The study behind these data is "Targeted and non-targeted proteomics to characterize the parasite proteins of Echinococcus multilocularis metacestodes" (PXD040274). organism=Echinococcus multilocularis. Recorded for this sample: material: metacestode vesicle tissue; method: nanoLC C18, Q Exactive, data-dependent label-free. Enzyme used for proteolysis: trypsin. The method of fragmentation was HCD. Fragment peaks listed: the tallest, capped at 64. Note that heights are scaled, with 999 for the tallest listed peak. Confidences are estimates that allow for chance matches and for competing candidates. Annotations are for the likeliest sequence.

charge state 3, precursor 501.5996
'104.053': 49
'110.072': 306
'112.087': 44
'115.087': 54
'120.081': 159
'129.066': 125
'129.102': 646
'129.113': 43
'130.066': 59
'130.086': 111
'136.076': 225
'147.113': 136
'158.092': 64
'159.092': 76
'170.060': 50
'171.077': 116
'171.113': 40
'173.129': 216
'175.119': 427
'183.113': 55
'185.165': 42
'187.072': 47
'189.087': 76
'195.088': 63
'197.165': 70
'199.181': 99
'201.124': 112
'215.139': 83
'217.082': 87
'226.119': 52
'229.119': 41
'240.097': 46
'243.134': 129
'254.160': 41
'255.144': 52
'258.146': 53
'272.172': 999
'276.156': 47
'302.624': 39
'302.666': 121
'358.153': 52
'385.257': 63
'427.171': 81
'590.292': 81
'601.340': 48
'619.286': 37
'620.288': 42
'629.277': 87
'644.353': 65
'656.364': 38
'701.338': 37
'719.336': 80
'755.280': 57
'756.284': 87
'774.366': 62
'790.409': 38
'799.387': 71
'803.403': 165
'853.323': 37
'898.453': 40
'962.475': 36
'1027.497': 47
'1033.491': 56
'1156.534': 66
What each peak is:
y(1) +K: 147.113
y(2) +E: 276.156
y(4) +WQ: 590.292
y(5) +E: 719.336
y(8) +ADK: 1033.491
b(6): 656.364
y(1)-H2O: 129.102
y(1)-NH3: 130.086
y(2)-H2O: 258.146
y(2)-NH3 2+: 130.066
immonium W: 159.092
Suggested sequence: KLEVADKEWQEK (confidence 90%)
Modifications: none | Elemental formula: C67H107N17O22 | Calculated monoisotopic mass: 1501.7777 Da | Precursor mass error: -0.5 ppm | Backbone bonds with an ion: 6 of 11 | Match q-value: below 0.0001 | Source protein: Hsp90 chaperone protein kinase-targeting subunit (EmuJ_000920400, A0A068YH70) | Protein positions: 87-98